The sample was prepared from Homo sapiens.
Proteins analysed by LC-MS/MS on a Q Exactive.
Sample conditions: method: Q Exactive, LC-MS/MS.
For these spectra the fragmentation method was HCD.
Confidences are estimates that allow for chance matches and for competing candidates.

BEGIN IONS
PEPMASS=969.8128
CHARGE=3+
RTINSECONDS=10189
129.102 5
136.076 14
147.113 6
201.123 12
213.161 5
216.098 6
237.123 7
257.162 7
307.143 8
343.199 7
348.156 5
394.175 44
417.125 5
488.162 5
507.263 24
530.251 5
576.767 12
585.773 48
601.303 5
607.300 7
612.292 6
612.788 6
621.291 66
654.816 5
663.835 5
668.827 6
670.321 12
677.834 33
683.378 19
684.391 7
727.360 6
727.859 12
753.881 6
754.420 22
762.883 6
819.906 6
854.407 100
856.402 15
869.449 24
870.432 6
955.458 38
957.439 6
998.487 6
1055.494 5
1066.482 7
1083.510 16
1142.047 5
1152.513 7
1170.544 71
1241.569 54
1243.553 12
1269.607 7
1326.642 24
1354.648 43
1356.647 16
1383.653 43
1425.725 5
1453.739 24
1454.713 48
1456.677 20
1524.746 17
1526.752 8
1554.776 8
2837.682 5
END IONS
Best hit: DIARQVADEGDALVAGGVSQTPSYLSC(cam)K
Match confidence: very high
Modified residues: carbamidomethylation on C27
Elemental formula: C122H199N35O45S
Monoisotopic mass: 2906.4080 Da
Explained intensity: 86%
Backbone bonds with an ion: 20 of 27
Protein match: Betaine--homocysteine S-methyltransferase 1 (BHMT, Q93088)
Species: Homo sapiens
Measured neutral mass: 2906.417 Da
Residues the ladder does not order: D1-V6, V18-S19, P22-S23
Marked peaks:
  147.113 y1
  307.143 y2
  394.175 y3
  507.263 y4
  670.321 y5
  854.407 y7
  955.458 y8
  1083.510 y9
  1269.607 y11
  1326.642 y12
  1383.653 y13
  1454.713 y14
  727.859 y14 2+
  683.378 b6
  754.420 b7
  869.449 b8
  998.487 b9
  1055.494 b10
  1170.544 b11
  585.773 b11 2+
  1241.569 b12
  621.291 b12 2+
  1354.648 b13
  677.834 b13 2+
  1453.739 b14
  727.360 b14 2+
  1524.746 b15
  762.883 b15 2+
  819.906 b17 2+
  129.102 y1-H2O
  1066.482 y9-NH3
  654.816 y12-H2O 2+
  1152.513 b11-H2O
  576.767 b11-H2O 2+
  612.292 b12-H2O 2+
  612.788 b12-NH3 2+
  668.827 b13-H2O 2+
  753.881 b15-H2O 2+
  201.123 a2
  1425.725 a14
  213.161 int(LV)
  216.098 int(SQ)
  348.156 int(PSY)
  417.125 int(DEGD)
  136.076 imm(Y)